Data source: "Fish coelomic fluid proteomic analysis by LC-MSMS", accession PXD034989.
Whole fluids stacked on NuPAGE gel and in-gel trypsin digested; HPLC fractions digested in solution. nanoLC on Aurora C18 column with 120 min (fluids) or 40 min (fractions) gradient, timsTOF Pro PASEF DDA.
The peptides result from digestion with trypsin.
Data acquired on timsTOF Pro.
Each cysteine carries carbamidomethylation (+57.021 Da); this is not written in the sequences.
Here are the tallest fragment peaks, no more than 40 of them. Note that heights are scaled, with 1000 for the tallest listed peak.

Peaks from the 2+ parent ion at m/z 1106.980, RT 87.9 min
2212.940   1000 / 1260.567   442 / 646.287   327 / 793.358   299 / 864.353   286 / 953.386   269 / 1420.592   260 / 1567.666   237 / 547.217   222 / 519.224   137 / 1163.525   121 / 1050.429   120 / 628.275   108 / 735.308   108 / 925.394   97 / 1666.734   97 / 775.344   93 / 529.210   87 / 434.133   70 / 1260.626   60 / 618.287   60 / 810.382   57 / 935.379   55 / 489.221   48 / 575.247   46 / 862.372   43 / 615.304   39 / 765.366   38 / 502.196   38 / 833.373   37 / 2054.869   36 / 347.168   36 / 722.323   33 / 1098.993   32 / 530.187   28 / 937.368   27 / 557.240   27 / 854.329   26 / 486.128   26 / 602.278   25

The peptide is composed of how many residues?
A total of 18 residues.

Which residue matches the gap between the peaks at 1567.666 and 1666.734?
Difference 99.068, in line with valine (V) (residue mass 99.068).

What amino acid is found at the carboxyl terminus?
The residue is arginine (R).

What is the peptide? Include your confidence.
#1 ASCDLVFCPLWEDCLDGR (firm)

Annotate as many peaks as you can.
347.168 = y3+; 735.308 = y6+; 864.353 = y7+; 1260.567 = y10+; 1420.592 = y11+; 1567.666 = y12+; 1666.734 = y13+; 2054.869 = y16+; 434.133 = b4+; 547.217 = b5+; 646.287 = b6+; 793.358 = b7+; 953.386 = b8+; 1050.429 = b9+; 1163.525 = b10+; 602.278 = y5-H2O+; 529.210 = b5-H2O+; 628.275 = b6-H2O+; 775.344 = b7-H2O+; 935.379 = b8-H2O+; 519.224 = a5+; 618.287 = a6+; 925.394 = a8+; 2212.940 = p+

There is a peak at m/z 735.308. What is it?
The peak at m/z 735.308 is y6+: the last 6 residues (DCLDGR), charge 1+.